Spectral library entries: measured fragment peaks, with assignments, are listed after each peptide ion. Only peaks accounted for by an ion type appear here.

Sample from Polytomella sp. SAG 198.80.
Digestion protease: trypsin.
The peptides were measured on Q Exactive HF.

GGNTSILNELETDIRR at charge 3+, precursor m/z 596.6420
173.127 | 2 <int SI-CO>
175.118 | 8 <y1+>
201.122 | 3 <int SI>
216.095 | 2 <int NT>
228.132 | 3 <int LN>
330.690 | 2 <y5++>
341.214 | 3 <int ILN>
357.172 | 3 <int LNE>
444.299 | 8 <y3+>
451.753 | 3 <y7++>
516.272 | 6 <y8++>
573.294 | 27 <y9++>
629.836 | 89 <y10++>
660.377 | 7 <y5+>
686.377 | 42 <y11++>
720.883 | 8 <y12-H2O++>
729.892 | 100 <y12++>
780.410 | 50 <y13++>
Match confidence: 99%

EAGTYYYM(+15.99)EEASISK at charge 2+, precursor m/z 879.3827
129.102 | 3 <y1-H2O+>
136.076 | 11 <Imm-Y>
147.113 | 3 <y1+>
173.092 | 3 <a2+>
183.076 | 5 <b2-H2O+>
216.132 | 1 <y2-H2O+>
234.145 | 9 <y2+>
258.107 | 2 <b3+>
341.145 | 27 <b4-H2O+>
347.226 | 5 <y3+>
359.152 | 4 <b4+>
406.128 | 6 <int M(+15.99)EE>
434.259 | 18 <y4+>
504.205 | 12 <b5-H2O+>
505.297 | 16 <y5+>
634.345 | 15 <y6+>
763.376 | 28 <y7+>
846.410 | 42 <y8-CH4SO+>
910.409 | 29 <y8+>
1073.470 | 76 <y9+>
1172.536 | 100 <y10-CH4SO+>
1236.533 | 66 <y10+>
1335.598 | 66 <y11-CH4SO+>
Match confidence: 99%